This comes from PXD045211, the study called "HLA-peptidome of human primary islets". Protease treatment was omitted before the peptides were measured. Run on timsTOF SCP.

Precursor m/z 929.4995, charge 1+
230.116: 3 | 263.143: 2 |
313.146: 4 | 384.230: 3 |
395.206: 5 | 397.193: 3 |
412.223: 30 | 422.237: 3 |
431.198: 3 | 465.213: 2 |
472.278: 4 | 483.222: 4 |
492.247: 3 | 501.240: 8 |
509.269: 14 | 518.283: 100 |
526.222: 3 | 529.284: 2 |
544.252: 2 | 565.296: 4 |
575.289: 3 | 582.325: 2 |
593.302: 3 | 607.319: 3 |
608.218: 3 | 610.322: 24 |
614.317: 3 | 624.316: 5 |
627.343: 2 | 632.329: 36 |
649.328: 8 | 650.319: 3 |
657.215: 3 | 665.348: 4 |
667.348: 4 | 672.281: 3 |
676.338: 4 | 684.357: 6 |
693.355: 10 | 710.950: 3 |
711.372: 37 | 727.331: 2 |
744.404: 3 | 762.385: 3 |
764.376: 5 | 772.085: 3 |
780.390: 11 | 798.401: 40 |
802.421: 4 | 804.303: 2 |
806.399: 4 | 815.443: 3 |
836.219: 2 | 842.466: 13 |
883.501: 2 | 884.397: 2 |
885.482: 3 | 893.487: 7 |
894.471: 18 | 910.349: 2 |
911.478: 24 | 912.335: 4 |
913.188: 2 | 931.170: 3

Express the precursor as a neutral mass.
The expression (m/z − 1.00728) × 1 evaluates to 928.492 Da.

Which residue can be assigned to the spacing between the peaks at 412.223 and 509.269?
A gap of 97.046 fits proline (P), residue mass 97.053.

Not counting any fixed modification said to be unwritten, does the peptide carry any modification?
No, there is none to report.

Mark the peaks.
518.283: y5
632.329: y6
842.466: y8
412.223: b4
509.269: b5
610.322: b6
711.372: b7
798.401: b8
614.317: y6-H2O
492.247: b5-NH3
593.302: b6-NH3
693.355: b7-H2O
780.390: b8-H2O
384.230: a4
582.325: a6
911.478: prec-H2O
422.237: int. PLNP

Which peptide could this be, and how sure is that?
{"SPLNPTTSL": "firm"}

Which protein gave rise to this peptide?
1-phosphatidylinositol 4,5-bisphosphate phosphodiesterase epsilon-1 (PLCE1, Q9P212), residues 1737 to 1745.

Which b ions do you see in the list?
b4, b5, b6, b7 and b8.

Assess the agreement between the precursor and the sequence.
Theoretical m/z 929.4938; mass error +6.1 ppm.